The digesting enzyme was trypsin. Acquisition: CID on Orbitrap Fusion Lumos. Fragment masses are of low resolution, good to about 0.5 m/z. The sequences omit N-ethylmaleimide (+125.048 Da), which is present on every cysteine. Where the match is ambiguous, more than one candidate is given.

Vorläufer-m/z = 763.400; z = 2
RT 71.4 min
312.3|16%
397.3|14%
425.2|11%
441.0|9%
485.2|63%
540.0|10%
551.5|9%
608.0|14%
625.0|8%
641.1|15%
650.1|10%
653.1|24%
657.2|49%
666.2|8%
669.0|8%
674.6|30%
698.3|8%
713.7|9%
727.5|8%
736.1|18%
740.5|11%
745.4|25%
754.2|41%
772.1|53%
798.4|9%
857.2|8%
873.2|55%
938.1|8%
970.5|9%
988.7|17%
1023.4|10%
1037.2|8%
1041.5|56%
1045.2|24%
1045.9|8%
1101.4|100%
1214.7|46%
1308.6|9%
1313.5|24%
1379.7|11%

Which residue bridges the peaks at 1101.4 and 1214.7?
The distance between the peaks is 113.3, which fits the residue mass of leucine or isoleucine (L/I), 113.1.

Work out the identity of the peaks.
772.1 -> y8, 873.2 -> y9 +T, 1101.4 -> y10 +C, 551.5 -> y10(2+), 1214.7 -> y11 +L, 608.0 -> y11(2+), 1313.5 -> y12 +V, 657.2 -> y12(2+), 713.7 -> y13(2+) +L, 312.3 -> b3 +VLV, 425.2 -> b4 +L, 653.1 -> b5 +C, 1037.2 -> b9, 1308.6 -> b12 +EAA, 1379.7 -> b13 +A, 736.1 -> b6-H2O, 397.3 -> a4

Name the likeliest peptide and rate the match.
VLVLCTPDAEAAAK (prob. 0.99)

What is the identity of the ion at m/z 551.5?
Peak at m/z 551.5, assigned y10(2+): the last 10 residues (CTPDAEAAAK), charge 2+.

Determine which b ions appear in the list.
b3, b4, b5, b9, b12 and b13.